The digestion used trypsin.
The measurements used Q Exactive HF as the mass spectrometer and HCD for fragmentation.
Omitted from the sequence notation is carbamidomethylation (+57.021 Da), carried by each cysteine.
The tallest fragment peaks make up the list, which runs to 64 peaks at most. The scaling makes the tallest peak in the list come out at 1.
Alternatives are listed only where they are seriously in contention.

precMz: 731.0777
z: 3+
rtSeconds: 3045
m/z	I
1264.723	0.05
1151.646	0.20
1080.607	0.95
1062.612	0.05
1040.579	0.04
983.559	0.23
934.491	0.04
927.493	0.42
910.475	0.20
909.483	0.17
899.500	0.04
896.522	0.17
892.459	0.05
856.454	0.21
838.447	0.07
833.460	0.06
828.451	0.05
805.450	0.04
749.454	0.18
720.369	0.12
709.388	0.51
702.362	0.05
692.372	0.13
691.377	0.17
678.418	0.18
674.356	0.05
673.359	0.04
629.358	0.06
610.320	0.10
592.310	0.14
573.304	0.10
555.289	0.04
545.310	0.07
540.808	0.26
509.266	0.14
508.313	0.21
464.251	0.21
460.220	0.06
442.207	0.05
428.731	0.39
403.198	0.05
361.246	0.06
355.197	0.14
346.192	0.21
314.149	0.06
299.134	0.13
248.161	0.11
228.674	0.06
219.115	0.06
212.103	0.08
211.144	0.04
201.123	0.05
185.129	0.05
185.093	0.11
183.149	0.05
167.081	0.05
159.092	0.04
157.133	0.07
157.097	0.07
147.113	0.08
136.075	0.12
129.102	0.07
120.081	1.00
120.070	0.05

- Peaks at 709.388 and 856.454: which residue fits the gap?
  The distance between the peaks is 147.066, which fits the residue mass of phenylalanine (F), 147.068.

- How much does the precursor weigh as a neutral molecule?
  Result 2190.211 Da; calc: (m/z − 1.00728) × 3.

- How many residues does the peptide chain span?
  21 residues long.

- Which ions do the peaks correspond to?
  y1 147.113 | y2 248.161 | y3 361.246 | y4 508.313 | y6 678.418 | y7 749.454 | y8 896.522 | y9 983.559 | y10 1080.607 | y10++ 540.808 | y11 1151.646 | y12 1264.723 | b2 212.103 | b3 299.134 | b6 610.320 | b7 709.388 | b8 856.454 | b9 927.493 | b10 1040.579 | y1-H2O 129.102 | y16-NH3++ 833.460 | b6-H2O 592.310 | b7-H2O 691.377 | b8-H2O 838.447 | b9-H2O 909.483 | b9-NH3 910.475 | a9 899.500 | internal SP-CO 157.097 | internal AI-CO 157.133 | internal SP-H2O 167.081 | internal PI-CO 183.149 | internal SP 185.093 | internal AI 185.129 | internal TV 201.123 | internal PI 211.144 | internal APSF 403.198 | internal PSFAG 460.220 | internal PSFAGI 573.304 | immonium F 120.081

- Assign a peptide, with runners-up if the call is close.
  PNSPITVFAIAPSFAGIFLTK, probability 0.99

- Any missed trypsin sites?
  None were missed.

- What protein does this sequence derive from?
  Ig mu chain C region (A0A8D0WBN2), residues 404 to 424 (shared; other genes: 23).